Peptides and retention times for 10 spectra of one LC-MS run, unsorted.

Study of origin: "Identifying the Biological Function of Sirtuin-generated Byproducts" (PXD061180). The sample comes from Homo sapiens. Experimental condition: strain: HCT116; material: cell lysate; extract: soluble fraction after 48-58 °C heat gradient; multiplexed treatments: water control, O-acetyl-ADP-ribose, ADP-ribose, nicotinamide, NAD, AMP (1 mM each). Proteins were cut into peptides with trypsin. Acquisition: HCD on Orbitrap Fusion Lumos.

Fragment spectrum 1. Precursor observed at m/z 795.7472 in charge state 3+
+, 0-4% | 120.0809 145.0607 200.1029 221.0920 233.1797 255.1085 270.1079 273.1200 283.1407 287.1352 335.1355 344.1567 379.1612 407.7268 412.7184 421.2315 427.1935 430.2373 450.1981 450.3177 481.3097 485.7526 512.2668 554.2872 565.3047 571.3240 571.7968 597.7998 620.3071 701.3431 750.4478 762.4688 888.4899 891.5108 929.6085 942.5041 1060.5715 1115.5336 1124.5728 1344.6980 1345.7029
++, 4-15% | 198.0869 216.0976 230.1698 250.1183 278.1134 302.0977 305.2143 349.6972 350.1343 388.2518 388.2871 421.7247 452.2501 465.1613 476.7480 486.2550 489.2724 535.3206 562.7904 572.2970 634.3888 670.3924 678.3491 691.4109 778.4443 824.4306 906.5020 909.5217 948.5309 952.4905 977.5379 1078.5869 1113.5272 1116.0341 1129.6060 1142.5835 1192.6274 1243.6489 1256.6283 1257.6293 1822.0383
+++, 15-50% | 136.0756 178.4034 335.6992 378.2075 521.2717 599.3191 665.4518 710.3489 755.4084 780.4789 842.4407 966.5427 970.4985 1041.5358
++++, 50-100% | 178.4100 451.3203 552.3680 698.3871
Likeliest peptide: [+304.2071]-M[+15.9949]FVGSQATNYGEDLTK[+304.2071]
Estimated confidence: 99%
Labelled peaks: y2 = 552.3680, y1 = 451.3203, b3 = 698.3871, y6 = 966.5427, y4 = 780.4789, y3 = 665.4518, b6 = 970.4985, b4 = 755.4084, b2 = 599.3191, b5 = 842.4407, b7 = 1041.5358, imm. Y = 136.0756, b1 = 452.2501, y7 = 1129.6060, y5 = 909.5217, b3-CH4SO = 634.3888, internal SQ = 216.0976, b8 = 1142.5835, b6-CH4SO = 906.5020, b9 13C = 1257.6293, internal NY-CO = 250.1183, b7-CH4SO = 977.5379, b9 = 1256.6283, internal GED = 302.0977, b5-H2O = 824.4306, b4-CH4SO = 691.4109, internal YGED = 465.1613, y6-H2O = 948.5309, tag ion = 305.2143, internal NY = 278.1134, internal SQ-H2O = 198.0869, b9-CH4SO = 1192.6274, b6-H2O = 952.4905, a3 = 670.3924, b2-CH4SO = 535.3206, b5-CH4SO = 778.4443, y8 = 1243.6489, b8-CH4SO = 1078.5869, internal YGE = 350.1343, internal TNY = 379.1612, y4-H2O = 762.4688, a2 = 571.3240, y9 13C = 1345.7029, internal ATNY = 450.1981, y9 = 1344.6980, imm. F = 120.0809, internal GSQ = 273.1200, y5-H2O = 891.5108, internal SQA = 287.1352, y7++ = 565.3047, internal QA = 200.1029, internal NYG = 335.1355, internal GS = 145.0607, internal GSQ-H2O = 255.1085, internal YG = 221.0920, internal GSQA = 344.1567, a6 = 942.5041, b8-H2O = 1124.5728
tR = 43.3 min

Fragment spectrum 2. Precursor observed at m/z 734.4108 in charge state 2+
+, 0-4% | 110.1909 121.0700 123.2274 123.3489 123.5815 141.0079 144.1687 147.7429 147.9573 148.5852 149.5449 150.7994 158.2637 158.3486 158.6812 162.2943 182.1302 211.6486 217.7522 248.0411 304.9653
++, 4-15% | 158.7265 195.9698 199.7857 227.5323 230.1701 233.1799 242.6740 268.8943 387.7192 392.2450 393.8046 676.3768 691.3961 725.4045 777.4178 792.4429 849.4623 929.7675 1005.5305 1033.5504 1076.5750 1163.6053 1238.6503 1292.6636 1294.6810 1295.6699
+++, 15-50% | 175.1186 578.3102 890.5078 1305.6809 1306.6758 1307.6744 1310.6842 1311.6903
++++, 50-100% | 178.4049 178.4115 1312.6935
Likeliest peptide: [+304.2071]-SADITGPSFIR
Estimated confidence: 99%
Labelled peaks: y8 = 890.5078, b3 = 578.3102, y1 = 175.1186, b6 = 849.4623, b5 = 792.4429, precursor-H2O++ = 725.4045, y9 = 1005.5305, y6 = 676.3768, b1 = 392.2450, y10 = 1076.5750, y7 = 777.4178, b4 = 691.3961, b8 = 1033.5504
tR = 39.5 min

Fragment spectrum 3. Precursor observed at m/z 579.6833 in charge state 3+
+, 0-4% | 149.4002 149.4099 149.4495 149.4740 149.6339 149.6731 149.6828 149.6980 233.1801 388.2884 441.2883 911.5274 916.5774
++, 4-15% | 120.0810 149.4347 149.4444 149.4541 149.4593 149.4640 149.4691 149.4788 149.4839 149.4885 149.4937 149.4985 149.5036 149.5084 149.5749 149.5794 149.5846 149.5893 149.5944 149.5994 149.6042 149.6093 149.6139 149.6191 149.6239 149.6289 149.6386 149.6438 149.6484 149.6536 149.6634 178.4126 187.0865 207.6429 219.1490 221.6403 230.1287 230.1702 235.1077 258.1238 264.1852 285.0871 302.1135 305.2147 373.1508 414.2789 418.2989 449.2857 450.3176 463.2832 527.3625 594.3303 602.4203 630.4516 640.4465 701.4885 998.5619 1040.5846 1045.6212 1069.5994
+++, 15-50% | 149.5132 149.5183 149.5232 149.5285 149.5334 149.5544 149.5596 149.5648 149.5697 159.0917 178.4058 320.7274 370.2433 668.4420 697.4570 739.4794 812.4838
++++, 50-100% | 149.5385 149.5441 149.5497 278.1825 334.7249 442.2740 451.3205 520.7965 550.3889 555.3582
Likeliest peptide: [+304.2071]-HLLAWDFVK[+304.2071]
Estimated confidence: 99%
Labelled peaks: y1 = 451.3205, b1 = 442.2740, b2 = 555.3582, b6++ = 520.7965, y2 = 550.3889, b2++ = 278.1825, b3++ = 334.7249, b4++ = 370.2433, y4 = 812.4838, imm. W = 159.0917, b4 = 739.4794, y3 = 697.4570, b3 = 668.4420, imm. F = 120.0810, b1++ = 221.6403, internal WD = 302.1135, y5 = 998.5619, internal AWD = 373.1508, b6 = 1040.5846, a1 = 414.2789, a2 = 527.3625, y6 = 1069.5994, tag ion = 305.2147, b7++ = 594.3303, internal AW = 258.1238, internal AW-CO = 230.1287, b5++ = 463.2832, a3 = 640.4465
tR = 77.0 min

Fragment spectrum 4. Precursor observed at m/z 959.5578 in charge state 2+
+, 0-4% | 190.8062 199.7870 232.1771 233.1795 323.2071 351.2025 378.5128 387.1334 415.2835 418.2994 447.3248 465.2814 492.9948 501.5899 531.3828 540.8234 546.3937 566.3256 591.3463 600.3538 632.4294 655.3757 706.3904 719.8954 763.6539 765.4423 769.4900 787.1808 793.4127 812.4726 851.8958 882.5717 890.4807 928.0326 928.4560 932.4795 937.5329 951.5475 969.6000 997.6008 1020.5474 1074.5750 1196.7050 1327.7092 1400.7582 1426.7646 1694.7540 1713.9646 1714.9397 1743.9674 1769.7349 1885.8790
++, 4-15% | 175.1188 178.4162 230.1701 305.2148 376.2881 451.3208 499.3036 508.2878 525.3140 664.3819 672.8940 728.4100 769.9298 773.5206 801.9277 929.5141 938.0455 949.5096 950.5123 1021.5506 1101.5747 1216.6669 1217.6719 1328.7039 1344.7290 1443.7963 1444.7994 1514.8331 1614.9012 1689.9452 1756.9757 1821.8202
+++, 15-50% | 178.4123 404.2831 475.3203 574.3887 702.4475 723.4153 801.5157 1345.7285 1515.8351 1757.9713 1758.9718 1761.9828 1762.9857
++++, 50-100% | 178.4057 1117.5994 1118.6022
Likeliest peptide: [+304.2071]-VAVQVPAPEPTPGPVR
Estimated confidence: 99%
Labelled peaks: y11 13C = 1118.6022, y11 = 1117.5994, b4 = 702.4475, b5 = 801.5157, b1 = 404.2831, b2 = 475.3203, y7 = 723.4153, b3 = 574.3887, a1 = 376.2881, y15 = 1514.8331, tag ion = 305.2148, y13 = 1344.7290, y5 = 525.3140, y9 13C = 950.5123, y12 = 1216.6669, y9 = 949.5096, y5-NH3 = 508.2878, y14 = 1443.7963, y1 = 175.1188, a5 = 773.5206, b7 = 969.6000, a3 = 546.3937, y10 = 1020.5474, y13-NH3 = 1327.7092, y7-NH3 = 706.3904, internal PGPV = 351.2025, y14-NH3 = 1426.7646, a2 = 447.3248, y9-NH3 = 932.4795
tR = 47.1 min

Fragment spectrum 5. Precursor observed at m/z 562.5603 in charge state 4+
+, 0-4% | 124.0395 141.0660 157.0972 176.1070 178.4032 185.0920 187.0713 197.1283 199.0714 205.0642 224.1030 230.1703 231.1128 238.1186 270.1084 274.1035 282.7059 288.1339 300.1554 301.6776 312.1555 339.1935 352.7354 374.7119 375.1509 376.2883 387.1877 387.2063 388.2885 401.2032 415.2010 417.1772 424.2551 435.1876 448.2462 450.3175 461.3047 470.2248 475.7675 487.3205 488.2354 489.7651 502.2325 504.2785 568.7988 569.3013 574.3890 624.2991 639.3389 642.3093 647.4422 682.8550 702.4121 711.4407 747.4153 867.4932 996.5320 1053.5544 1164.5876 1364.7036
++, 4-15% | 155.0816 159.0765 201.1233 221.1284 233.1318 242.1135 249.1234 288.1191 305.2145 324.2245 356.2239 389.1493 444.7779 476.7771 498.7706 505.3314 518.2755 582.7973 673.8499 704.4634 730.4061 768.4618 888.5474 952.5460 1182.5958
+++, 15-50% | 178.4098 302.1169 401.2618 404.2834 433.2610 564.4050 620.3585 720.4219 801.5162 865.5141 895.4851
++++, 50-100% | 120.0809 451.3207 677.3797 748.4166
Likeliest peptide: [+304.2071]-VTN[+0.9840]GAFTGEISPGM[+15.9949]IK[+304.2071]
Estimated confidence: 99%
Labelled peaks: b5 = 748.4166, y1 = 451.3207, imm. F = 120.0809, b4 = 677.3797, y2 = 564.4050, y5++ = 433.2610, b1 = 404.2834, a5 = 720.4219, internal PGM[+15.9949] = 302.1169, b6 = 895.4851, y5-CH4SO = 801.5162, y5 = 865.5141, y5-CH4SO++ = 401.2618, b3 = 620.3585, internal TGE = 288.1191, y6++ = 476.7771, y4 = 768.4618, y4-CH4SO = 704.4634, internal PG = 155.0816, b2 = 505.3314, y6-CH4SO++ = 444.7779, internal TG = 159.0765, b9 = 1182.5958, internal SPGM[+15.9949] = 389.1493, tag ion = 305.2145, internal SPG = 242.1135, internal FT = 249.1234, y6-CH4SO = 888.5474, y6 = 952.5460, b5-H2O = 730.4061, internal IS = 201.1233, y3++ = 356.2239, internal FT-CO = 221.1284, y3-CH4SO++ = 324.2245, internal GE = 187.0713, y3 = 711.4407, internal FT-H2O = 231.1128, a6 = 867.4932, a1 = 376.2883, y3-CH4SO = 647.4422, internal GEIS = 387.1877, internal GEI = 300.1554, internal SP-CO = 157.0972, b2-H2O = 487.3205, internal PGM[+15.9949]I = 415.2010, b9-H2O = 1164.5876, internal FTGE = 435.1876, b7 = 996.5320, y2++ = 282.7059, internal SP = 185.0920, internal GM[+15.9949] = 205.0642, internal TGE-H2O = 270.1084, internal TN[+0.9840]G = 274.1035, b8 = 1053.5544, internal TGEI = 401.2032, b11-H2O = 1364.7036, internal SPG-H2O = 224.1030, internal TG-H2O = 141.0660
tR = 59.7 min

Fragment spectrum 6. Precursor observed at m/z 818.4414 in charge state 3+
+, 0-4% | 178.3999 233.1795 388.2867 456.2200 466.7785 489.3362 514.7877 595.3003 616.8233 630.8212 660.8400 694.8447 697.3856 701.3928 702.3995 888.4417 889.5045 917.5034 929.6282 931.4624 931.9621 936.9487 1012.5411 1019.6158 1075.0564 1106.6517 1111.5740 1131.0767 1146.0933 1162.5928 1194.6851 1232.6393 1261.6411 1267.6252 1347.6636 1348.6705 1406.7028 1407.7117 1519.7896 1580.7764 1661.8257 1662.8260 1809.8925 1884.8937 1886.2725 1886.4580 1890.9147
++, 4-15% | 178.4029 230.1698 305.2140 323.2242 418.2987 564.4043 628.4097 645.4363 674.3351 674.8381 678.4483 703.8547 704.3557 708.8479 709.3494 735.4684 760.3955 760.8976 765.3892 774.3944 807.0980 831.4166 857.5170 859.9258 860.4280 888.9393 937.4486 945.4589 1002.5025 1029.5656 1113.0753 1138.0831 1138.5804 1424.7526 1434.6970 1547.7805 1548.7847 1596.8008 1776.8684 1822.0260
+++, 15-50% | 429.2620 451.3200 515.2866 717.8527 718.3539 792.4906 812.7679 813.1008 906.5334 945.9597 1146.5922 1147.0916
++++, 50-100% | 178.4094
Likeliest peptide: [+304.2071]-IARPDGDC[+57.0215]ASSLNGGNIK[+304.2071]
Estimated confidence: 99%
Labelled peaks: y1 = 451.3200, precursor-NH3+++ 13C = 813.1008, b5++ = 429.2620, y5 = 792.4906, y6 = 906.5334, b16++ 13C = 945.9597, b7++ = 515.2866, precursor-NH3+++ = 812.7679, b11++ 13C = 718.3539, b11++ = 717.8527, b16++ = 945.4589, b13++ = 831.4166, b5 = 857.5170, y2 = 564.4043, b12++ = 774.3944, y4 = 735.4684, tag ion = 305.2140, b7 = 1029.5656, b14++ 13C = 860.4280, b3-NH3 = 628.4097, b11-H2O++ 13C = 709.3494, b1 = 418.2987, b12 13C = 1548.7847, b3++ = 323.2242, y3 = 678.4483, y13 = 1596.8008, b12-H2O++ = 765.3892, y11 = 1424.7526, b16-NH3++ 13C = 937.4486, b11 = 1434.6970, b11-H2O++ = 708.8479, b10++ = 674.3351, b14++ = 859.9258, b3 = 645.4363, b12 = 1547.7805, b13 13C = 1662.8260, b16-NH3++ = 936.9487, a12 = 1519.7896, y11-NH3 = 1407.7117, b10 13C = 1348.6705, b8++ = 595.3003, b2 = 489.3362, y7 = 1019.6158, y6-NH3 = 889.5045, b10 = 1347.6636, y8 = 1106.6517, b7-NH3 = 1012.5411, a11 = 1406.7028, b9++ = 630.8212, b15++ = 888.4417, b13 = 1661.8257
tR = 20.7 min

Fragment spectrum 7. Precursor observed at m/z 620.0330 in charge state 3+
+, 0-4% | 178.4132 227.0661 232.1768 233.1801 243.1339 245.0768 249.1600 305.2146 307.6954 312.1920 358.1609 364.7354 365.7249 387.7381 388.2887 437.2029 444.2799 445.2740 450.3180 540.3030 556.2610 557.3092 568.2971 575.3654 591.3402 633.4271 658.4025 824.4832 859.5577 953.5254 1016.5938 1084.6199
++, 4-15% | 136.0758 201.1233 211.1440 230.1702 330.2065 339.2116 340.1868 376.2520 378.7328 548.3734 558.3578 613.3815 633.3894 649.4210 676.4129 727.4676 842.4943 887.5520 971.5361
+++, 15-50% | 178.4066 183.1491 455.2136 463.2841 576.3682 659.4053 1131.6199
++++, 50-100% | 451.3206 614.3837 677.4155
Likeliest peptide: [+304.2071]-ASITPLEDLYK[+304.2071]
Estimated confidence: 99%
Labelled peaks: b4 = 677.4155, y2 = 614.3837, y1 = 451.3206, internal PLED = 455.2136, b3 = 576.3682, b4-H2O = 659.4053, b8 = 1131.6199, internal PL-CO = 183.1491, b2 = 463.2841, internal PL = 211.1440, internal PLE = 340.1868, y4 = 842.4943, y3 = 727.4676, b1 = 376.2520, imm. Y = 136.0758, y5 = 971.5361, b6 = 887.5520, a3 = 548.3734, b3-H2O = 558.3578, a4 = 649.4210, internal SI = 201.1233, tag ion = 305.2146, internal LED = 358.1609, b7 = 1016.5938, internal ED = 245.0768, y5-H2O = 953.5254, internal ITP = 312.1920, y2++ = 307.6954, internal ED-H2O = 227.0661, internal PLEDL = 568.2971, a6 = 859.5577, b2-H2O = 445.2740, y6 = 1084.6199, y7++ = 591.3402, y4-H2O = 824.4832, internal LE = 243.1339
tR = 72.4 min

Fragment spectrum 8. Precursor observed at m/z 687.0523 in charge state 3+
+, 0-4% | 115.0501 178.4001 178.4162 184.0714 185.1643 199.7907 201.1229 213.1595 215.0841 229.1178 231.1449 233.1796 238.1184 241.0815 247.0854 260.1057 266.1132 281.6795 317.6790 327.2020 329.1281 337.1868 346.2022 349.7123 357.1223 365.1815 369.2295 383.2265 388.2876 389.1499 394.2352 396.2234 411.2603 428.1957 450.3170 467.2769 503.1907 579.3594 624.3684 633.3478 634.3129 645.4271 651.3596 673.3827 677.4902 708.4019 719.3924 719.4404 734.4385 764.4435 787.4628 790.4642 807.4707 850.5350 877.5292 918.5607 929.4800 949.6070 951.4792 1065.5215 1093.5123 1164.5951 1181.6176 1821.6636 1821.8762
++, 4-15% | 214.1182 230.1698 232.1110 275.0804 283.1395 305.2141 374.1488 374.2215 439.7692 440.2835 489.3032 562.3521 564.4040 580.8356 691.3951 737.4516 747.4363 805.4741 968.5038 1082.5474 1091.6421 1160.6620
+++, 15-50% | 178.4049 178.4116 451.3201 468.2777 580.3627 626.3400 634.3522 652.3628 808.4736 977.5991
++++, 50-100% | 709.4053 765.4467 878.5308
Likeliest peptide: [+304.2071]-YPSIIVNC[+57.0215]VEEK[+304.2071]
Estimated confidence: 99%
Labelled peaks: b4 = 765.4467, y3 = 709.4053, b5 = 878.5308, y1 = 451.3201, b1 = 468.2777, y2 = 580.3627, b3 = 652.3628, y4 = 808.4736, b3-H2O = 634.3522, b6 = 977.5991, y6 = 1082.5474, y3-H2O = 691.3951, internal NC[+57.0215] = 275.0804, b4-H2O = 747.4363, a4 = 737.4516, y5 = 968.5038, internal C[+57.0215]V-CO = 232.1110, internal VNC[+57.0215] = 374.1488, y2-H2O = 562.3521, b7 = 1091.6421, tag ion = 305.2141, internal VN = 214.1182, a1 = 440.2835, y7 = 1181.6176, a5 = 850.5350, internal C[+57.0215]V = 260.1057, y6-NH3 = 1065.5215, internal IV = 213.1595, y4-H2O = 790.4642, internal IV-CO = 185.1643, internal VE = 229.1178, internal PSII = 411.2603, internal NC[+57.0215]-CO = 247.0854, internal SI = 201.1229, a3 = 624.3684, internal NC[+57.0215]VE = 503.1907, y4-NH3++ = 396.2234, y7-NH3 = 1164.5951, internal IVN = 327.2020, internal C[+57.0215]VE = 389.1499, y5-NH3 = 951.4792, y3-H2O++ = 346.2022, y2-H2O++ = 281.6795, a6 = 949.6070
tR = 63.9 min

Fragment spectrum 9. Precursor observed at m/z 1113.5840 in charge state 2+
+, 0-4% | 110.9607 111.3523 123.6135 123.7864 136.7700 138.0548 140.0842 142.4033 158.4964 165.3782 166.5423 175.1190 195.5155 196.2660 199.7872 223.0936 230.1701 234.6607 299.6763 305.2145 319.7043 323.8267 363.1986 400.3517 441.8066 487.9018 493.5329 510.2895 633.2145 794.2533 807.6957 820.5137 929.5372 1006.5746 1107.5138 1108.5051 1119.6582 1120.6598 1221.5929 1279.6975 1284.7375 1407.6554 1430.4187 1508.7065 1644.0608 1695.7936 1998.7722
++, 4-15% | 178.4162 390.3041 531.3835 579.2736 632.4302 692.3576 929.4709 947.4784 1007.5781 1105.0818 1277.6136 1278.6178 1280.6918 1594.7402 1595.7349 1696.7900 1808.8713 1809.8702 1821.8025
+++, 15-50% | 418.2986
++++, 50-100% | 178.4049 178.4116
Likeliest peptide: [+304.2071]-LLTSTEGLC[+57.0215]PSALSETSR
Estimated confidence: 99%
Labelled peaks: b1 = 418.2986, y17 13C = 1809.8702, y9 = 947.4784, b3 = 632.4302, b2 = 531.3835, y12 = 1277.6136, a1 = 390.3041, y15 13C = 1595.7349, y17 = 1808.8713, y5 = 579.2736, y9-H2O = 929.4709, y15 = 1594.7402, y6 = 692.3576, b8 13C = 1120.6598, b8 = 1119.6582, y3 = 363.1986, tag ion = 305.2145, y16 = 1695.7936, b9 = 1279.6975, b5 = 820.5137, b7 = 1006.5746, y10 = 1107.5138, y1 = 175.1190
tR = 65.0 min

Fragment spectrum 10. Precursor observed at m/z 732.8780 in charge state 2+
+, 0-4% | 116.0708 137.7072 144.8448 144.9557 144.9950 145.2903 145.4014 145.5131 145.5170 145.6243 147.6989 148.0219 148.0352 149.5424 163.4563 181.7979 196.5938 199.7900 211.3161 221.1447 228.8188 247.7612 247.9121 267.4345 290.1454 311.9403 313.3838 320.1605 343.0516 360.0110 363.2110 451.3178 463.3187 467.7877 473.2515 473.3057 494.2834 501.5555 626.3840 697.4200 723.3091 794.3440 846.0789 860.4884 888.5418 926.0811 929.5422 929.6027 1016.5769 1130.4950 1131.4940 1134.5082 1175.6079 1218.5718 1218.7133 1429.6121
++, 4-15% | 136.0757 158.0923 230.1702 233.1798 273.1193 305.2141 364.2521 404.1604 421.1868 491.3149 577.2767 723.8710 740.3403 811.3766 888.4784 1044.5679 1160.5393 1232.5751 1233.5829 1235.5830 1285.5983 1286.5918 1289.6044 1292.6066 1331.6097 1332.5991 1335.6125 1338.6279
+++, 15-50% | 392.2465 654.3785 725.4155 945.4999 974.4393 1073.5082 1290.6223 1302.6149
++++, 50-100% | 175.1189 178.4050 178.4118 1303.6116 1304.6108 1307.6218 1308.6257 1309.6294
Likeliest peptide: [+304.2071]-SVYAYGVMDR
Estimated confidence: 99%
Labelled peaks: y1 = 175.1189, b6 = 945.4999, b4 = 725.4155, y8 = 974.4393, b1 = 392.2465, b3 = 654.3785, y9 = 1073.5082, b2 = 491.3149, b5 = 888.4784, b7 = 1044.5679, y5 = 577.2767, imm. Y = 136.0757, y2-NH3 = 273.1193, y6 = 740.3403, y7 = 811.3766, tag ion = 305.2141, precursor-H2O++ = 723.8710, y3-NH3 = 404.1604, y1-NH3 = 158.0923, y3 = 421.1868, a1 = 364.2521, a2 = 463.3187, b8 = 1175.6079, a7 = 1016.5769, a3 = 626.3840, y6-NH3 = 723.3091, internal YGV = 320.1605, y7-NH3 = 794.3440, a4 = 697.4200, a5 = 860.4884, b2-H2O = 473.3057, y2 = 290.1454
tR = 25.4 min